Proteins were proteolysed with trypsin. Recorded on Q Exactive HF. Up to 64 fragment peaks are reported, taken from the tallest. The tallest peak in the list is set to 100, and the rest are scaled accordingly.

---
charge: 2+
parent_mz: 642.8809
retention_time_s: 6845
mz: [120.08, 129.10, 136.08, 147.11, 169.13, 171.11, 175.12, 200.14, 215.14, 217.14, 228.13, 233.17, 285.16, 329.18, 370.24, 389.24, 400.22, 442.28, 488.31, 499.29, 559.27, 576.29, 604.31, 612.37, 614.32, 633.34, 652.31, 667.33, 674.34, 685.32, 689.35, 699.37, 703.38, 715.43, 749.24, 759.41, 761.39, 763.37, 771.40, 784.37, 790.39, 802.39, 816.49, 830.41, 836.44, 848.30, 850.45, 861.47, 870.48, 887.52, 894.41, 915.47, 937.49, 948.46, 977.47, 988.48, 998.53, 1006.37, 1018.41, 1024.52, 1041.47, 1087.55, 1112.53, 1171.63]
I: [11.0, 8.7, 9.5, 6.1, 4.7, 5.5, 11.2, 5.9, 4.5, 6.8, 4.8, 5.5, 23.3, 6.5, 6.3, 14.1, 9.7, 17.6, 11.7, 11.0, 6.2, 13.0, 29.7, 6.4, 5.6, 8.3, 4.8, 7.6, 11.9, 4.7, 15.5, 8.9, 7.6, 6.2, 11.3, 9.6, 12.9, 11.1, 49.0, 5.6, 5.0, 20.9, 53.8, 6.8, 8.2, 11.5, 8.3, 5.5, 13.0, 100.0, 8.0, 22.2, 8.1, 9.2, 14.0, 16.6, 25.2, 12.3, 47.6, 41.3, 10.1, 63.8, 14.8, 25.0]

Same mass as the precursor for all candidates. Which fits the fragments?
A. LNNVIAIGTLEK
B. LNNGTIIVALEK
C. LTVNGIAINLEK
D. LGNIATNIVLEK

Chosen: D (LGNIATNIVLEK). The matched b and y ions number 3 for A, 3 for B, 3 for C and 8 for D.

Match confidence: near certain
Annotation:
ion	m/z
y1-H2O	129.10
y1	147.11
b2	171.11
b3	285.16
internal-TNI	329.18
y3	389.24
internal-NIAT	400.22
y4	488.31
b7-NH3	667.33
y6	715.43
y7	816.49
y8	887.52